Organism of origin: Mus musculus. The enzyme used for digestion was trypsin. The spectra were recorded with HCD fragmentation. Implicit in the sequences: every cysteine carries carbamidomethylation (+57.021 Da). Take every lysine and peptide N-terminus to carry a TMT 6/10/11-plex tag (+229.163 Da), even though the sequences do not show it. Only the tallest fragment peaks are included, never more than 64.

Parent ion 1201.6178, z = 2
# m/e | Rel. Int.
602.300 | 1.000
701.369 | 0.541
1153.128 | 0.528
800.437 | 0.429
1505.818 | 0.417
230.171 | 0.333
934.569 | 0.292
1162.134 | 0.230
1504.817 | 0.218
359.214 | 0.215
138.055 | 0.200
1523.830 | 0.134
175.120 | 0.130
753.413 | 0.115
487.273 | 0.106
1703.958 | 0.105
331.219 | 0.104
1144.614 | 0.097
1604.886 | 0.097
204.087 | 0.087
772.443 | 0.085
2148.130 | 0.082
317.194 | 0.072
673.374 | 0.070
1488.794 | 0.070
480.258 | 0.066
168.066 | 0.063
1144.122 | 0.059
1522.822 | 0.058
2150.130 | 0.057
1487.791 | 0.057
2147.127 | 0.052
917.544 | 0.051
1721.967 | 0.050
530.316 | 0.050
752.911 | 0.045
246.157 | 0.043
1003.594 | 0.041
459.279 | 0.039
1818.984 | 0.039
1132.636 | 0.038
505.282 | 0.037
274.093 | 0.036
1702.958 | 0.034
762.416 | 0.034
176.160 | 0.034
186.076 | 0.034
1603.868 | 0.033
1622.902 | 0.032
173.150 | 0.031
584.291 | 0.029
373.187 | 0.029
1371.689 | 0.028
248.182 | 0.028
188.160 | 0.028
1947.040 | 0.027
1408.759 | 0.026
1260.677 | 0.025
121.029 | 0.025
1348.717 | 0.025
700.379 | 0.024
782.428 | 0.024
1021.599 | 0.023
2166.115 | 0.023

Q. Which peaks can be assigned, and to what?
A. 175.120 y1; 230.171 cleaved tag; 246.157 y2; 317.194 y3; 331.219 a1; 359.214 b1; 373.187 int. PFQ; 459.279 a2; 480.258 y4; 487.273 b2; 584.291 b3-H2O; 602.300 b3; 673.374 a4; 701.369 b4; 752.911 y11-H3PO4^2; 772.443 a5; 782.428 b5-H2O; 800.437 b5; 917.544 y6-NH3; 934.569 y6; 1003.594 y7-H3PO4; 1132.636 y8-H3PO4; 1504.817 y11-H3PO4; 1702.958 y13-H3PO4

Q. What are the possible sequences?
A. EQDVVPFQES(ph)PKYAAR - very strong, 99%

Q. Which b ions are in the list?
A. b1, b2, b3, b4 and b5.